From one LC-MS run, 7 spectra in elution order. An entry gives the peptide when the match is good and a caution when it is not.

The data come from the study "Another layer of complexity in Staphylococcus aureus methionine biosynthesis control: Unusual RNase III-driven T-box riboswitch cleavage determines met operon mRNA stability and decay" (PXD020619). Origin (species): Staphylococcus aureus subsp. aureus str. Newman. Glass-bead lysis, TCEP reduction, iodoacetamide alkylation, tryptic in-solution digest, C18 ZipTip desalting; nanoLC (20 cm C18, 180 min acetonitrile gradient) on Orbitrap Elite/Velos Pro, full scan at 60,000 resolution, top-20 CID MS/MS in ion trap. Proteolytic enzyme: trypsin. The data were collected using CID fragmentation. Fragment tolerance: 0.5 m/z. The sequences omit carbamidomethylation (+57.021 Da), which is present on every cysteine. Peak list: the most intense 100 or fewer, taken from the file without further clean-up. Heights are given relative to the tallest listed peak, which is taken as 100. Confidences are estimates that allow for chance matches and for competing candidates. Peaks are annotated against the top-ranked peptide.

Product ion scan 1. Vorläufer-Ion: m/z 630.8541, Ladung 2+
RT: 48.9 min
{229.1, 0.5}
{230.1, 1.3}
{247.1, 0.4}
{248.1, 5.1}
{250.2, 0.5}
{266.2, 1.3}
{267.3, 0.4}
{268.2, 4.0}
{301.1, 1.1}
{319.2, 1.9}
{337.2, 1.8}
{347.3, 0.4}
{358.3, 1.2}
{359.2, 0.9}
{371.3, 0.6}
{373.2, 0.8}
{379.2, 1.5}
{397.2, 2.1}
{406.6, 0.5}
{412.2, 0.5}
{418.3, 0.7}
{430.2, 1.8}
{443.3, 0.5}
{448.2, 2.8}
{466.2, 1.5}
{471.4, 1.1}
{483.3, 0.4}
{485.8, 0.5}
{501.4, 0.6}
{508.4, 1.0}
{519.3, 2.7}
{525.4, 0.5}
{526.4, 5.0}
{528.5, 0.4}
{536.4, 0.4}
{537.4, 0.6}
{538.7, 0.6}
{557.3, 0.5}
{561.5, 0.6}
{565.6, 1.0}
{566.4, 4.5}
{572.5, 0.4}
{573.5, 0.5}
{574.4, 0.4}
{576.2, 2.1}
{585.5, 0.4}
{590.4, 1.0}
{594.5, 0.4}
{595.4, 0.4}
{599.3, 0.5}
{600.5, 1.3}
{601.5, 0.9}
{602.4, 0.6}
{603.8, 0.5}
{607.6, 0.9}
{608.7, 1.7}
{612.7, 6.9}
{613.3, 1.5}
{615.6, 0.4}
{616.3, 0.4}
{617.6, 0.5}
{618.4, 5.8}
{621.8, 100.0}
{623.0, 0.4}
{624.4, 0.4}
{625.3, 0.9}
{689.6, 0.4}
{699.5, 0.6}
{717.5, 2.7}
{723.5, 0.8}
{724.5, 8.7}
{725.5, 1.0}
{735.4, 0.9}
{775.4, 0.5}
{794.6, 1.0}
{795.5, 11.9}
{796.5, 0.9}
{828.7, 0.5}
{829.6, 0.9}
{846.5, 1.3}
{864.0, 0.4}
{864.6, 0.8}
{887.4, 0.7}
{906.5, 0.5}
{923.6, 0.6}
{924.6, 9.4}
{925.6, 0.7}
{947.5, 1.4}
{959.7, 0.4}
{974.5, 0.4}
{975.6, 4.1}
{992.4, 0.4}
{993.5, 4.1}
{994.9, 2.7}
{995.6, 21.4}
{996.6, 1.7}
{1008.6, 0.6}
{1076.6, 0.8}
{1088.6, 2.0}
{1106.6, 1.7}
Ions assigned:
m/z 268.2: y2 +IK[Label:13C(6)15N(2)]
m/z 397.2: y3 +E
m/z 526.4: y4 +E
m/z 724.5: y6 +VV
m/z 795.5: y7 +A
m/z 924.6: y8 +E
m/z 995.6: y9 +A
m/z 566.4: y10^2 +K[Label:13C(6)15N(2)]
m/z 993.5: b9
m/z 248.1: b2-H2O
m/z 448.2: b4-H2O
m/z 519.3: b5-H2O
m/z 618.4: b6-H2O
m/z 717.5: b7-H2O
m/z 975.6: b9-H2O
m/z 1088.6: b10-H2O
m/z 621.8: prec-H2O^2
m/z 725.5: y6 iso1
m/z 796.5: y7 iso1
m/z 925.6: y8 iso1
m/z 996.6: y9 iso1
Ranked matches:
1. EK[Label:13C(6)15N(2)]AEAVVEEIK[Label:13C(6)15N(2)]	secure
Monoisotopic mass: 1259.6944 Da
Mass error: -0.6 ppm
Share of listed intensity explained: 74%
Bond coverage: 8 of 10
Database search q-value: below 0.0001

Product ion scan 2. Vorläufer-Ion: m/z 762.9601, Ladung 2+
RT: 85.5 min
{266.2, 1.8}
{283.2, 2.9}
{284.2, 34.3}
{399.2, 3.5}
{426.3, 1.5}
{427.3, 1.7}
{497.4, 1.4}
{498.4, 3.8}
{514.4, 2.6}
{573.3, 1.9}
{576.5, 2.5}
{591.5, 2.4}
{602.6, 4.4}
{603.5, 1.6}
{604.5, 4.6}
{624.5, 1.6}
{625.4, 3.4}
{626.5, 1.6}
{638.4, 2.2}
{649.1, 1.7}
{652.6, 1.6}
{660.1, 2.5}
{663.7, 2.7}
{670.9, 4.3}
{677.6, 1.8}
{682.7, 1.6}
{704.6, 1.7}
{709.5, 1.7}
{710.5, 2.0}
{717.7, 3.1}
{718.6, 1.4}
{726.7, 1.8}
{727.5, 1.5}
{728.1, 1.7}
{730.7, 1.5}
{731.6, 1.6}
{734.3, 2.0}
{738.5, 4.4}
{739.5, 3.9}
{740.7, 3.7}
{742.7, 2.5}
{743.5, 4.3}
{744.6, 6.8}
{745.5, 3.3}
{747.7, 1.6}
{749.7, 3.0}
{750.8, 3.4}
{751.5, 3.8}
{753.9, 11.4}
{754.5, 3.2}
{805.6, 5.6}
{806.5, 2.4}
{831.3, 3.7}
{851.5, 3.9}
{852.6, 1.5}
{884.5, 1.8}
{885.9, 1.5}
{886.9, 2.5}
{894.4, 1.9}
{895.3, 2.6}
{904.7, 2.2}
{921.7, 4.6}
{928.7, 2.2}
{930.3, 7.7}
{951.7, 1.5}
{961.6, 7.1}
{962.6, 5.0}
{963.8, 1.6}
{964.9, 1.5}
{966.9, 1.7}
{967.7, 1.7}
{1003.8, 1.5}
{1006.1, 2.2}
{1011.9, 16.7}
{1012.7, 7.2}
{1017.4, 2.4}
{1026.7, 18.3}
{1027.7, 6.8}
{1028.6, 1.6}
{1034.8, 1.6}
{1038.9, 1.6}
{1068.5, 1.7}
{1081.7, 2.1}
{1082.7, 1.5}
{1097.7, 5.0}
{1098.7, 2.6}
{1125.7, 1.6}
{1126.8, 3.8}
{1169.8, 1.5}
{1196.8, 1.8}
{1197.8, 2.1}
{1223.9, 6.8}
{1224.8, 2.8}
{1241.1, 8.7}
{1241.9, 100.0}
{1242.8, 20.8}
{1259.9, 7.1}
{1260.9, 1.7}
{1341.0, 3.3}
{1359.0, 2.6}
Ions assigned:
m/z 284.2: y2 +VR[Label:13C(6)15N(4)]
m/z 498.4: y4 +VD
m/z 921.7: y8
m/z 1259.9: y11 +PQI
m/z 1359.0: y12 +V
m/z 604.5: b5
m/z 928.7: b8 +PLN
m/z 1126.8: b10 +VV
m/z 1241.9: b11 +D
m/z 1223.9: b11-H2O
m/z 576.5: a5
m/z 753.9: prec-H2O^2
m/z 1260.9: y11 iso1
Ranked matches:
1. R[Label:13C(6)15N(4)]VPQIPLNVVDVR[Label:13C(6)15N(4)]	secure
Monoisotopic mass: 1523.9051 Da
Mass error: +0.4 ppm
Share of listed intensity explained: 39%
Bond coverage: 7 of 12
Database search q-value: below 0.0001

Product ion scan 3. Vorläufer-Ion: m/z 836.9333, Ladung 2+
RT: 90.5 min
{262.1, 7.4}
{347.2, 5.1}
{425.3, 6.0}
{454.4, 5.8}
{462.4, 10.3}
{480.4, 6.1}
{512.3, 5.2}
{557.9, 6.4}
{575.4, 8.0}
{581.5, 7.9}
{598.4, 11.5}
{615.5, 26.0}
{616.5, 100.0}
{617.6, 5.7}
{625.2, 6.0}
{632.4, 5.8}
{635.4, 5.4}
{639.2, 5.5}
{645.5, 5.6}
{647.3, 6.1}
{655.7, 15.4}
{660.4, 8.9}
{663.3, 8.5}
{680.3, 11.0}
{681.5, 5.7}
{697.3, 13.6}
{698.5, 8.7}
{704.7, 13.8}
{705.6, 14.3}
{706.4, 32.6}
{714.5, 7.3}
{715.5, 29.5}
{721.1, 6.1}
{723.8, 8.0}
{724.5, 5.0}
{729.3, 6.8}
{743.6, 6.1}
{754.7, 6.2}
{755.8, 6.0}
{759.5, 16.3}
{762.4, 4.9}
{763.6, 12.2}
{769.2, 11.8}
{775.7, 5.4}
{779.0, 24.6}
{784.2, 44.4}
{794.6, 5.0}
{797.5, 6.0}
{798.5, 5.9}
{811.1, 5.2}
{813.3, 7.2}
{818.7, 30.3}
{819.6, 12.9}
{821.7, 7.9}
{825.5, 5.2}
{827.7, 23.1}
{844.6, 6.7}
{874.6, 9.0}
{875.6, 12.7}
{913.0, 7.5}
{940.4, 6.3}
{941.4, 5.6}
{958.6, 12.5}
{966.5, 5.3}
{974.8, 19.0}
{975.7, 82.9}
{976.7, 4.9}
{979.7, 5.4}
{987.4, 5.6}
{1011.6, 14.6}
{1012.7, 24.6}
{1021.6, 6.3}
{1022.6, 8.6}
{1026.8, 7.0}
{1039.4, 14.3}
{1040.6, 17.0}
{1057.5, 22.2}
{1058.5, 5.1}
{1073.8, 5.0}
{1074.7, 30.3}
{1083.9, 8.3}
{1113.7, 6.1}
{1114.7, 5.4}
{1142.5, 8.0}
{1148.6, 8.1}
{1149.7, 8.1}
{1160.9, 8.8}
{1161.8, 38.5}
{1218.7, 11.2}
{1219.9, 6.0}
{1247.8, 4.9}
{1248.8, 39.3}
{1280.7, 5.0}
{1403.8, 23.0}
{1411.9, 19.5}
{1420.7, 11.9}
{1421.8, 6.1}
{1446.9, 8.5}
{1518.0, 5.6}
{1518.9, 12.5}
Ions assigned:
m/z 616.5: y5
m/z 715.5: y6 +V
m/z 844.6: y7 +E
m/z 975.7: y8 +M
m/z 1074.7: y9 +V
m/z 1161.8: y10 +S
m/z 1248.8: y11 +S
m/z 1411.9: y12 +Y
m/z 706.4: y12^2
m/z 763.6: y13^2 +N
m/z 262.1: b2 +FN
m/z 425.3: b3 +Y
m/z 512.3: b4 +S
m/z 698.5: b6 +SV
m/z 958.6: b8 +ME
m/z 1057.5: b9 +V
m/z 1403.8: b12 +PK[Label:13C(6)15N(2)]I
m/z 1518.9: b13 +D
m/z 598.4: y5-H2O
m/z 680.3: b6-H2O
m/z 940.4: b8-H2O
m/z 1040.6: b9-NH3
m/z 617.6: y5 iso1
m/z 976.7: y8 iso1
m/z 1058.5: b9 iso1
Ranked matches:
1. FNYSSVMEVPK[Label:13C(6)15N(2)]IDK[Label:13C(6)15N(2)]	secure
Monoisotopic mass: 1671.8513 Da
Mass error: +0.5 ppm
Share of listed intensity explained: 43%
Bond coverage: 11 of 13
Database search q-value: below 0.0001

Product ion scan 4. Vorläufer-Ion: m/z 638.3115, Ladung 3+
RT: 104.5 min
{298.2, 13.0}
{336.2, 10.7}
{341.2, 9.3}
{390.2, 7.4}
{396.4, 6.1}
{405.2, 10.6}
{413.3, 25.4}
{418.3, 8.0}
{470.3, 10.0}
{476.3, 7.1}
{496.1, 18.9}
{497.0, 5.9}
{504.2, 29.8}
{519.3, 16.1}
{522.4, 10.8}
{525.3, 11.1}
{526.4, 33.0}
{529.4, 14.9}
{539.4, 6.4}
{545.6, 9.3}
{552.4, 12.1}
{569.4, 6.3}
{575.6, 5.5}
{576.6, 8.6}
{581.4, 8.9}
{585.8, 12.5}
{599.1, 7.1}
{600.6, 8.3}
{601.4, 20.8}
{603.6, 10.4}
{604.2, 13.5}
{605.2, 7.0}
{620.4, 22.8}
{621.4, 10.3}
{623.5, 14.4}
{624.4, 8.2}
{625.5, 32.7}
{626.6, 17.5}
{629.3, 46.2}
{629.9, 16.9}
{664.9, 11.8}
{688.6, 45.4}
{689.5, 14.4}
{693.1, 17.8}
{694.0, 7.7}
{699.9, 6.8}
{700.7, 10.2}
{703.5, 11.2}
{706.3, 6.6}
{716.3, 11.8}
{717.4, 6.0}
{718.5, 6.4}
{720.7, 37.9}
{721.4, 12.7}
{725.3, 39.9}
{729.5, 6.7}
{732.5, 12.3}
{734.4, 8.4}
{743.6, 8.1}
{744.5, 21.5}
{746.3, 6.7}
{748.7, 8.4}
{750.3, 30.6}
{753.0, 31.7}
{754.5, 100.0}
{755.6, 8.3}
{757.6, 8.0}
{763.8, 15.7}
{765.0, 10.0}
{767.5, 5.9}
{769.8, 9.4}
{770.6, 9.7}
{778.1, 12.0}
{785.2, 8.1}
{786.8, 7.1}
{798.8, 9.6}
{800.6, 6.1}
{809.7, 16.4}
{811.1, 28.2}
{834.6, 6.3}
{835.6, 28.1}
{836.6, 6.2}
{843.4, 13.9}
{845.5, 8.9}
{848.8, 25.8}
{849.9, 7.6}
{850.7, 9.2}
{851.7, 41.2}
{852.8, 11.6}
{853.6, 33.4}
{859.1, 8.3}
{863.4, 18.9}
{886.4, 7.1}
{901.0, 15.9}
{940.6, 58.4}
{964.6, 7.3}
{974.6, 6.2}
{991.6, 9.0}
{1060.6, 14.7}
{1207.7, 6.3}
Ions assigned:
m/z 396.4: y4
m/z 525.3: y5 +E
m/z 418.3: y7^2 +FY
m/z 964.6: y8 +E
m/z 811.1: y13^2
m/z 390.2: b3-H2O
m/z 750.3: b11-H2O^2
m/z 688.6: y6 or y11^2
m/z 835.6: y7 or b13-H2O^2
Ranked matches:
1. EYDEIK[Label:13C(6)15N(2)]YEFYEGIAK[Label:13C(6)15N(2)]	secure
Monoisotopic mass: 1911.9113 Da
Mass error: +0.7 ppm
Share of listed intensity explained: 11%
Bond coverage: 5 of 14
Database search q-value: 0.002

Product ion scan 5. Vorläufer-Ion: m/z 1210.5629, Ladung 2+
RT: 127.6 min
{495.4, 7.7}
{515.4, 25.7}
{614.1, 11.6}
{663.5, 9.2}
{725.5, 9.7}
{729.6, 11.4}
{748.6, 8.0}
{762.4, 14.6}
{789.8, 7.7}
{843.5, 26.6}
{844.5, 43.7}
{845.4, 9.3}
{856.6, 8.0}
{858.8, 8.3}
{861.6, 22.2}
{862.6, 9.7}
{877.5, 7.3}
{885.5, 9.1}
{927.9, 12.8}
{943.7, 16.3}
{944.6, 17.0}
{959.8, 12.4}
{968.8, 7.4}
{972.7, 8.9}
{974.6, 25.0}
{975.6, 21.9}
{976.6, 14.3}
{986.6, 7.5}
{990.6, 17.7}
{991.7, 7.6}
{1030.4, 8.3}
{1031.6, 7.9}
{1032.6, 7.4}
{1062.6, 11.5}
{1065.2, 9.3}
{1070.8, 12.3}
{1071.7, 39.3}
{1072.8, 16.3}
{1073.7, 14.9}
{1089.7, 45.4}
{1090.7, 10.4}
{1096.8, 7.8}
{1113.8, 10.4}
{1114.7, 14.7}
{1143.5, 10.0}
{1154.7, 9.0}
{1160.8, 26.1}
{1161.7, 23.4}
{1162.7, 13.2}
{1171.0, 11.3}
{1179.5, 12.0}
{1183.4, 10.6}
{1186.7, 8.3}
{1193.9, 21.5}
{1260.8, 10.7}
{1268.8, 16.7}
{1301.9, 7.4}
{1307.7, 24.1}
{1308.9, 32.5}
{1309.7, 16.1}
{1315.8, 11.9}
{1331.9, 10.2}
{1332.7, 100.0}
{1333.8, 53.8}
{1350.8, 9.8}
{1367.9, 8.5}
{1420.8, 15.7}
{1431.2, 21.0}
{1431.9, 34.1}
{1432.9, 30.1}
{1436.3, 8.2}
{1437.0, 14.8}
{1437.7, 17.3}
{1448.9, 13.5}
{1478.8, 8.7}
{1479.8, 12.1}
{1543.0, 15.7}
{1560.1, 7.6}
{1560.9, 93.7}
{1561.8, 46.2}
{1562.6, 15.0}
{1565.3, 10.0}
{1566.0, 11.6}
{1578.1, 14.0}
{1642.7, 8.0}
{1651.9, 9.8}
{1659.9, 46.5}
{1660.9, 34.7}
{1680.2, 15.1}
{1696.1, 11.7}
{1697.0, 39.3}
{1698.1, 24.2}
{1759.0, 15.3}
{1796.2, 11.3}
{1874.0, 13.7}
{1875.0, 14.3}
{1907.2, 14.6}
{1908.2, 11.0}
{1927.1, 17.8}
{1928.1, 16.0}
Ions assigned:
m/z 974.6: y8
m/z 1160.8: y10 +GE
m/z 1307.7: y11 +F
m/z 1696.1: y14 +MEQ
m/z 495.4: b5
m/z 725.5: b7 +MV
m/z 856.6: b8 +M
m/z 1260.8: b11 +EQF
m/z 1096.8: b10-NH3
m/z 1161.7: y10 iso1
Ranked matches:
1. K[Label:13C(6)15N(2)]GEGDMVMEQFGEGFNMNIIR[Label:13C(6)15N(4)]	outside chance

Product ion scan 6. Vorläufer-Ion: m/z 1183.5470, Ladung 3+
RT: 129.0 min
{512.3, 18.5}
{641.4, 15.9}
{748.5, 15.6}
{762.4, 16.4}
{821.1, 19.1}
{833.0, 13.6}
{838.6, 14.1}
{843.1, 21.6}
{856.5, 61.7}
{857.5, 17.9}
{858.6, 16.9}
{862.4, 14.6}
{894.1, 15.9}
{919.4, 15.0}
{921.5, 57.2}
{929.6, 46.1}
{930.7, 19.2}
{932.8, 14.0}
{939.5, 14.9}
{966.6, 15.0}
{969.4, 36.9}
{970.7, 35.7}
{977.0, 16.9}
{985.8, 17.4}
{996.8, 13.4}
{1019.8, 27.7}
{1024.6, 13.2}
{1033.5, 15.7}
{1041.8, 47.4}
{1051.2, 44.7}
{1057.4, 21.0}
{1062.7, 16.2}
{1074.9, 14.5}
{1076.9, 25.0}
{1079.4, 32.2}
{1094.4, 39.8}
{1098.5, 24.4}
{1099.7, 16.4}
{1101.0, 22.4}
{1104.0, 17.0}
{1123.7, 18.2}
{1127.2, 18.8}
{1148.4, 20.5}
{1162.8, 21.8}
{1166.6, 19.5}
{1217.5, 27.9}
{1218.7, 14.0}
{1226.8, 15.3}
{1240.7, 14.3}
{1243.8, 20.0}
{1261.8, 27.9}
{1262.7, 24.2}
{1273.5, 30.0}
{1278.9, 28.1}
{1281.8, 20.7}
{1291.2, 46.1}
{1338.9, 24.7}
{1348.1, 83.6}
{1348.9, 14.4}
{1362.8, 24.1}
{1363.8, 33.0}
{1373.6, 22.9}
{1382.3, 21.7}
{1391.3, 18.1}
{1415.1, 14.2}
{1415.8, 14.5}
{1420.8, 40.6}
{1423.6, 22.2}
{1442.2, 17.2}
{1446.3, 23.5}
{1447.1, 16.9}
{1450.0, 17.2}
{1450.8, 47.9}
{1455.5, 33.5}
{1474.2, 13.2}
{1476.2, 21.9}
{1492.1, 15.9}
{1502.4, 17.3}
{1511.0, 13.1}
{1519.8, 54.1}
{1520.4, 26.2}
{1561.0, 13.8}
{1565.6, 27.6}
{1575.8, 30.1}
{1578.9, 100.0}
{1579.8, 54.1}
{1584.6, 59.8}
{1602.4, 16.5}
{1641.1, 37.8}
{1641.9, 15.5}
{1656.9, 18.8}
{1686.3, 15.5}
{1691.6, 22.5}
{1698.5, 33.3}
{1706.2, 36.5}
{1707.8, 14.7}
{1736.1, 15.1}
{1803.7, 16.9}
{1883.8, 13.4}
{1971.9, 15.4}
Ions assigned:
m/z 512.3: y4
m/z 641.4: y5 +E
m/z 856.5: y7 +SQ
m/z 969.4: y8 +L
m/z 1098.5: y9 +E
m/z 1261.8: y10 +Y
m/z 1362.8: y11 +T
m/z 1578.9: y13 +ES
m/z 932.8: y16^2 +ATI
m/z 1423.6: b12
m/z 929.6: b16^2
m/z 1094.4: b19^2 +IES
m/z 977.0: b17-H2O^2
m/z 1041.8: b18-H2O^2
m/z 1281.8: b22-H2O^2
m/z 857.5: y7 iso1
m/z 1099.7: y9 iso1
m/z 1262.7: y10 iso1
m/z 1579.8: y13 iso1
Ranked matches:
1. AFQSLYNGHYNQDFATIESTYELSQEELDK[Label:13C(6)15N(2)]	probable
Monoisotopic mass: 3547.6147 Da
Mass error: +1.3 ppm
Share of listed intensity explained: 25%
Bond coverage: 11 of 29
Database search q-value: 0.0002

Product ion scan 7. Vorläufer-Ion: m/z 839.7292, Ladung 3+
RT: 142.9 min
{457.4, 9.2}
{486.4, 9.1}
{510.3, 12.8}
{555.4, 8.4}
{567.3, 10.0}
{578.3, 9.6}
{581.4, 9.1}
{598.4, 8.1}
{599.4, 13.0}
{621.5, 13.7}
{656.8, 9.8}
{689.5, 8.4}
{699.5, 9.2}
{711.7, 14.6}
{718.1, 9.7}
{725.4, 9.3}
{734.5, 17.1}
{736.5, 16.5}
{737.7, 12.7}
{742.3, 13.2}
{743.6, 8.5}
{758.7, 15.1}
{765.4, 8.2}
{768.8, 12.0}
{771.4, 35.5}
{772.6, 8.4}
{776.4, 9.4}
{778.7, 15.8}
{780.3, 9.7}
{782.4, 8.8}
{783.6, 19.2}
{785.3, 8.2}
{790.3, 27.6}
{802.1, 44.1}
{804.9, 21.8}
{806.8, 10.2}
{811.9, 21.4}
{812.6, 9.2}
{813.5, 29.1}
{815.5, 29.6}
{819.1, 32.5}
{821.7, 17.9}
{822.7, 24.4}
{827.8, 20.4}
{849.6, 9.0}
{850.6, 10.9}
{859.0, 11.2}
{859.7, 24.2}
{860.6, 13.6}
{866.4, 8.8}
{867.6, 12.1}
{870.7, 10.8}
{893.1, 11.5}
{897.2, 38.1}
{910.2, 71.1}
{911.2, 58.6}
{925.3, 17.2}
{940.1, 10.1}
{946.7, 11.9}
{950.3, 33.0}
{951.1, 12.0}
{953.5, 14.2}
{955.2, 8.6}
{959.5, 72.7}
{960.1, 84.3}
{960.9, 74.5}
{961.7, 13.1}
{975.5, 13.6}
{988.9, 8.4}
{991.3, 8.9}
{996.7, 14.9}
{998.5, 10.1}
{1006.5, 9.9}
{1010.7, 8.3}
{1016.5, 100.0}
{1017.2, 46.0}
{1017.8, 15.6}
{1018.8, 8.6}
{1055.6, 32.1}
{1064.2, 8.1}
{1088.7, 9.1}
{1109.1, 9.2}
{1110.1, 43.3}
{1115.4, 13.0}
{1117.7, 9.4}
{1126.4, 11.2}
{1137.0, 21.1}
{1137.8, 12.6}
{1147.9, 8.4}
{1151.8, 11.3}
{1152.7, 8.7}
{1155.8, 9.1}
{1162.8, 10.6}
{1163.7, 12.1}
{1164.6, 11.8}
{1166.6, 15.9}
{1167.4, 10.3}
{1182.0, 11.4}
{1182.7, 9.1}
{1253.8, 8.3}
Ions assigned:
m/z 813.5: y7
m/z 1055.6: y9 +NQ
m/z 815.5: y13^2
m/z 897.2: y14^2 +Y
m/z 578.3: b5
m/z 725.4: b6 +F
m/z 1016.5: b8 +YQ
m/z 1163.7: b9 +F
Ranked matches:
1. TSPYEFYQFWINQSDEDVIK[Label:13C(6)15N(2)]	outside chance